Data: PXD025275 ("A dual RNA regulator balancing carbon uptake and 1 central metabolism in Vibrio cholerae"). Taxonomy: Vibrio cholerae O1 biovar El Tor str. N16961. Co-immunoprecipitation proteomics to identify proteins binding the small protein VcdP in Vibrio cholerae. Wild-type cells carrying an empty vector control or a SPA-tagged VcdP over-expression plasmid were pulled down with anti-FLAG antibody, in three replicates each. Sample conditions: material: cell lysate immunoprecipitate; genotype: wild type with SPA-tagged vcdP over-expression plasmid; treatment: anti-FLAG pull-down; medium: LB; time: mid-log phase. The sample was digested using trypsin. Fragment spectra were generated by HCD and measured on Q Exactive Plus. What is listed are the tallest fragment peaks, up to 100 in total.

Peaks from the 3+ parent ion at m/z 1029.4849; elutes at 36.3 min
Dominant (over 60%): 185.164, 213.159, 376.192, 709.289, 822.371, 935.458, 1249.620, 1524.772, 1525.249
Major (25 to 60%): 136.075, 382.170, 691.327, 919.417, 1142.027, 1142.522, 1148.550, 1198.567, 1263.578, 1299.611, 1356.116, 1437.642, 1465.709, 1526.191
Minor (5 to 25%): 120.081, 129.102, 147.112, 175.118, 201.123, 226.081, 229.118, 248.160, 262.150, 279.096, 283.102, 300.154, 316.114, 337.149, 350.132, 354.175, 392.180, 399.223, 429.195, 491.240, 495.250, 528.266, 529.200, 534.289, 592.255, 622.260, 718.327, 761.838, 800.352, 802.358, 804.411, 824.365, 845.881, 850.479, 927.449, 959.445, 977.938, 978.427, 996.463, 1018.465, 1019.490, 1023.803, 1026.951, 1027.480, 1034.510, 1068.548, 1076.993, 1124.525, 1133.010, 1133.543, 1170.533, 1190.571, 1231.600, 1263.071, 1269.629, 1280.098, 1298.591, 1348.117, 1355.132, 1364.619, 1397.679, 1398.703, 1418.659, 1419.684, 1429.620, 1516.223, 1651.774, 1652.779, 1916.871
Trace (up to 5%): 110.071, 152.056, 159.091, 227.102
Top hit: no peptide assigned
Observed mass: 3085.433 Da